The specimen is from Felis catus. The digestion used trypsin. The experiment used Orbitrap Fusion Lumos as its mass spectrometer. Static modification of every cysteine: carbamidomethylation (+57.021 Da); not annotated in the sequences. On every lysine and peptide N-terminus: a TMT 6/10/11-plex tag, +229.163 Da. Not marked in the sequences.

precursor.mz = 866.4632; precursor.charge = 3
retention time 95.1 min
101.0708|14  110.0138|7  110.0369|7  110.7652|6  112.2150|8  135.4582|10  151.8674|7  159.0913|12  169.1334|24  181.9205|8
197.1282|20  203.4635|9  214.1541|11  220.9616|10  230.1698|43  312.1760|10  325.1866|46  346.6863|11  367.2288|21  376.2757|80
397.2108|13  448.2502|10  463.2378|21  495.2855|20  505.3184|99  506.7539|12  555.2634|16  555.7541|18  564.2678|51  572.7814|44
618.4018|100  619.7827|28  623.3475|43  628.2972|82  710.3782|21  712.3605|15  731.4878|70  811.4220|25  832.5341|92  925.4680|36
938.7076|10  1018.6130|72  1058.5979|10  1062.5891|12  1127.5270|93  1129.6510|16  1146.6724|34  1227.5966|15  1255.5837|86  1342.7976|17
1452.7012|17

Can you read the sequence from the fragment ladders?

In neutral form, the 3+ precursor at m/z 866.4632 has a mass of 2596.368 Da.

From a start of water plus a proton (19.018), the y ions read from the C-terminal end:
y1 376.2757: +357.2579 = K(+229.16)
y2 505.3184: +129.0427 = E
y3 618.4018: +113.0834 = L/I
y4 731.4878: +113.0860 = L/I
y5 832.5341: +101.0463 = T
y6 1018.6130: +186.0789 = W
y7 1146.6724: +128.0594 = Q
y9 1342.7976: +196.1252 = a gap that may be P + V (this step gives no order)
How far from the last y ion to MH+? 1254.58 = an unassigned stretch

Beginning at a proton (1.007), read the b ions from the N-terminus:
b1 367.2288: +366.2215 = H with the terminal +229.16
b2 495.2855: +128.0567 = Q
b3 623.3475: +128.0620 = Q
b4 710.3782: +87.0307 = S
b5 811.4220: +101.0438 = T
b6 925.4680: +114.0460 = N
b8 1127.5270: +202.0590 = a gap that may be A + M, or D + S (this step gives no order)
b9 1255.5837: +128.0567 = Q

Putting the steps together: HQQSTN[202.0590 Da]Q[196.1252 Da]QWTLLEK. This is not a full sequence. Read L as L or I.

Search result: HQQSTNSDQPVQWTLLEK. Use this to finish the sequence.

202.0590 Da is SD, whose residues add up to 202.059.
196.1252 Da is PV, whose residues add up to 196.121.
The peptide's calculated mass is 2596.365 Da.

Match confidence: very high
Assigned peaks: 376.2757 -> y1, 505.3184 -> y2, 618.4018 -> y3, 731.4878 -> y4, 832.5341 -> y5, 1018.6130 -> y6, 1146.6724 -> y7, 1342.7976 -> y9, 367.2288 -> b1, 495.2855 -> b2, 623.3475 -> b3, 312.1760 -> b3^2, 710.3782 -> b4, 811.4220 -> b5, 925.4680 -> b6, 463.2378 -> b6^2, 506.7539 -> b7^2, 1127.5270 -> b8, 564.2678 -> b8^2, 1255.5837 -> b9, 628.2972 -> b9^2, 1129.6510 -> y7-NH3, 346.6863 -> b4-H2O^2, 397.2108 -> b5-H2O^2, 555.2634 -> b8-H2O^2, 555.7541 -> b8-NH3^2, 619.7827 -> b9-NH3^2, 1227.5966 -> a9, 169.1334 -> internal-PV-CO, 197.1282 -> internal-PV, 325.1866 -> internal-QPV, 101.0708 -> Q immonium, 159.0913 -> W immonium, 230.1698 -> tag ion